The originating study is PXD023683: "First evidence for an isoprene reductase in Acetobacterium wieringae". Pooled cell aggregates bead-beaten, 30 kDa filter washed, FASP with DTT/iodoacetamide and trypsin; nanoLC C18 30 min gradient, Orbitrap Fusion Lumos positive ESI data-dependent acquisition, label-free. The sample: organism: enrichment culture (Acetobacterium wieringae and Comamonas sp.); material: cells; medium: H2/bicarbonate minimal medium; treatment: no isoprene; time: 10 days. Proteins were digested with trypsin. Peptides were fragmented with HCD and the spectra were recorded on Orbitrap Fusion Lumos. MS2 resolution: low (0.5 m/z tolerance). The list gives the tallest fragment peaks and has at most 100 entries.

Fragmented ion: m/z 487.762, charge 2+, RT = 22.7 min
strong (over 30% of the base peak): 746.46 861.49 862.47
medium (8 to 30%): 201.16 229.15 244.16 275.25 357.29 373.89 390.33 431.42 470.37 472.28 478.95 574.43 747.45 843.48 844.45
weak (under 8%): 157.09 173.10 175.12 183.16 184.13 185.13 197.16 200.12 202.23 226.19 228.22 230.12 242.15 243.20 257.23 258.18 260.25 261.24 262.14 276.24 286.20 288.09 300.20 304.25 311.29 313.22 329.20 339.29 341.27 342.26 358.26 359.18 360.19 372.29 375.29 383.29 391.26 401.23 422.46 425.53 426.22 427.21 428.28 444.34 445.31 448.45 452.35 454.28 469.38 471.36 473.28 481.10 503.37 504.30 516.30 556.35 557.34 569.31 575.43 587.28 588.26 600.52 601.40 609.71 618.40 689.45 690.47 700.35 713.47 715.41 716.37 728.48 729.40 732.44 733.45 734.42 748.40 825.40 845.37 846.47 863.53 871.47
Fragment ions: 275.25: y2, 390.33: y3, 503.37: y4, 574.43: y5, 689.45: y6, 746.46: y7, 373.89: y7++, 861.49: y8, 431.42: y8++, 229.15: b2, 286.20: b3, 401.23: b4, 472.28: b5, 257.23: y2-H2O, 372.29: y3-H2O, 728.48: y7-H2O, 843.48: y8-H2O, 383.29: b4-H2O, 454.28: b5-H2O, 201.16: a2, 478.95: precursor-H2O++, 391.26: y3 isotope, 473.28: b5 isotope, 504.30: y4 isotope, 575.43: y5 isotope, 690.47: y6 isotope, 747.45: y7 isotope, 862.47: y8 isotope
Sequence: IDGDALDKK
Confidence: 99%
Could also be: -
Mods: none; Chemical formula: C41H71N11O16; Calculated mass: 973.5080 Da; Explained intensity: 68%; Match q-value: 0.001; Order taken from the database: none